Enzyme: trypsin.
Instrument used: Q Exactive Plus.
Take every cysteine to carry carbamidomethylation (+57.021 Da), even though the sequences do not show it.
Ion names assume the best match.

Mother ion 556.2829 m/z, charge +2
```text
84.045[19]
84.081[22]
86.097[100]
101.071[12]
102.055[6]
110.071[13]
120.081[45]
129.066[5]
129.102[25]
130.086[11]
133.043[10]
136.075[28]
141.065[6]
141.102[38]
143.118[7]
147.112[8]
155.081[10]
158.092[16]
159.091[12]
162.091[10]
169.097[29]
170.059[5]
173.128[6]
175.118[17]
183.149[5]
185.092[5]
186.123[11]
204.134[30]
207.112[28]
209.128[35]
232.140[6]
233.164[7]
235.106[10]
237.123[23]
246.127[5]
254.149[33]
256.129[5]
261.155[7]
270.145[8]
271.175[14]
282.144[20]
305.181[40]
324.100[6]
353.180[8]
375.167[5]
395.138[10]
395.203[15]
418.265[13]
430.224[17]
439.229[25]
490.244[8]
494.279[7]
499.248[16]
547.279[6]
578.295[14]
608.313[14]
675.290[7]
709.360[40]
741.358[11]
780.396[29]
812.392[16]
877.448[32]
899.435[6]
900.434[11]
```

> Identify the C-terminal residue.
R, that is, arginine.

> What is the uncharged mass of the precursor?
It comes to 1110.551 Da, via (m/z − 1.00728) × 2.

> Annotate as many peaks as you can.
175.12 [y1 +R], 232.14 [y2 +G], 395.20 [y3 +Y], 608.31 [y5 +NV], 709.36 [y6 +T], 780.40 [y7 +A], 877.45 [y8 +P], 439.23 [y8++], 235.11 [b2 +FS], 158.09 [y1-NH3], 430.22 [y8-H2O++], 207.11 [a2], 547.28 [precursor-H2O++], 256.13 [SPA internal], 270.15 [PAT internal], 120.08 [imm. F], 136.08 [imm. Y]

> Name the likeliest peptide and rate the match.
1. FSPATNVYGR	99%

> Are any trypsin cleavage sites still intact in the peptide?
Missed sites: 0.

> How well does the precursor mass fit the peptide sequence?
The error is +4.9 ppm, given a calculated m/z of 556.2802.